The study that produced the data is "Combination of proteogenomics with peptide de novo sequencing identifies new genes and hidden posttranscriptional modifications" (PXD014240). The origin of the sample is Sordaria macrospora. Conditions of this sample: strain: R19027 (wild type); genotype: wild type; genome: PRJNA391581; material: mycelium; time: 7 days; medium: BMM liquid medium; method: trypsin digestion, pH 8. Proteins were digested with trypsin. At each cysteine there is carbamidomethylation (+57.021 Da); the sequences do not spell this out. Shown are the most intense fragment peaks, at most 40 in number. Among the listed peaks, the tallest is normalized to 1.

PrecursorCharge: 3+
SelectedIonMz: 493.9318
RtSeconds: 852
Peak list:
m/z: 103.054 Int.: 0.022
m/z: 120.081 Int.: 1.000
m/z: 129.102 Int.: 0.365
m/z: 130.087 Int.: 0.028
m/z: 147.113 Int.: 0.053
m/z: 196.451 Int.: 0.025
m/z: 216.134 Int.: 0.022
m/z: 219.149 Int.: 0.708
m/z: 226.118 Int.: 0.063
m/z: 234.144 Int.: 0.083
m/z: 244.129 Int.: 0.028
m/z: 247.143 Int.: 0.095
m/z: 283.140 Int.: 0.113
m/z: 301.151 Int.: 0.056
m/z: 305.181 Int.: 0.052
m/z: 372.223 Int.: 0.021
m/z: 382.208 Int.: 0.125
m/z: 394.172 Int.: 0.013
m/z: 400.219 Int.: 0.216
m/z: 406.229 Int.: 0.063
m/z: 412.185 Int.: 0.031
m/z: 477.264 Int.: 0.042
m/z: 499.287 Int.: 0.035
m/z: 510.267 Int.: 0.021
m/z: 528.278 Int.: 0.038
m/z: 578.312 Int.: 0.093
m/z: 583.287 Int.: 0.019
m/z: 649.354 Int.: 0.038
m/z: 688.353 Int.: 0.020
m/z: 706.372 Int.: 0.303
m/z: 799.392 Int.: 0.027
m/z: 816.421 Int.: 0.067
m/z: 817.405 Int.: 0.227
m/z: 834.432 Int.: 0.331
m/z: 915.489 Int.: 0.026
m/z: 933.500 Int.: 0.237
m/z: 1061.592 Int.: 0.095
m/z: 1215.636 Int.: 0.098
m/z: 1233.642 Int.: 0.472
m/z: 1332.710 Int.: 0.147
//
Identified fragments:
147.113  y1 +K
234.144  y2 +S
305.181  y3 +A
406.229  y4 +T
477.264  y5 +A
578.312  y6 +T
649.354  y7 +A
706.372  y8 +G
834.432  y9 +Q
933.500  y10 +V
1061.592  y11 +K
1233.642  y13 +GD
1332.710  y14 +V
247.143  b2 +FV
129.102  y1-H2O
130.087  y1-NH3
216.134  y2-H2O
816.421  y9-H2O
817.405  y9-NH3
915.489  y10-H2O
1215.636  y13-H2O
219.149  a2
244.129  internal DK
301.151  internal GDK
400.219  internal VGDK
120.081  imm. F
Top hit: FVGDKVQGATATASK
Confidence: confident
Runners-up: -
Calculated mass: 1478.7729 Da
Precursor error: +0.4 ppm
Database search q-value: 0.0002
Protein's organism: Sordaria macrospora
Order not shown by the fragments: G3-D4